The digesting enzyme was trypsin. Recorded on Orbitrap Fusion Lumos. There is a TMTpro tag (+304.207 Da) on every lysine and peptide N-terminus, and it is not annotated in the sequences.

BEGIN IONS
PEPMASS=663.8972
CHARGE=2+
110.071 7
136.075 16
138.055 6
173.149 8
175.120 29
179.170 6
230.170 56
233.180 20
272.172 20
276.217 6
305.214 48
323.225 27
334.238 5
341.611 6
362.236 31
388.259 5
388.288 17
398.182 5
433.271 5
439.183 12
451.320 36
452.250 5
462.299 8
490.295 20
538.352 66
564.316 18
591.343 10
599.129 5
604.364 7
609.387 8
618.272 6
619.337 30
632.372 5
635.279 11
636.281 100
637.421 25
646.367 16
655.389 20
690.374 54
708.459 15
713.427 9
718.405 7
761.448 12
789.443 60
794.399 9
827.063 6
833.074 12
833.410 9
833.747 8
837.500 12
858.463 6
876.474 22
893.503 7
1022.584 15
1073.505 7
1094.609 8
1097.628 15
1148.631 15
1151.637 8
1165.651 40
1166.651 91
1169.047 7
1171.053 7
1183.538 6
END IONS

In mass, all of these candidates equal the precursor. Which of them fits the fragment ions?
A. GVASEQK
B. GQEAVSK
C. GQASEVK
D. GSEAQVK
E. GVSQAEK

Answer: B
The b and y ion matches total 3 for A, 11 for B, 5 for C, 3 for D and 3 for E.

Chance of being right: 99%
Peak assignments: [(305.214, "cleaved tag"), (334.238, "a1"), (362.236, "b1"), (451.320, "y1"), (462.299, "a2"), (490.295, "b2"), (538.352, "y2"), (591.343, "a3"), (619.337, "b3"), (637.421, "y3"), (655.389, "precursor-NH3^2"), (690.374, "b4"), (708.459, "y4"), (761.448, "a5"), (789.443, "b5"), (837.500, "y5"), (858.463, "b6-H2O"), (876.474, "b6")]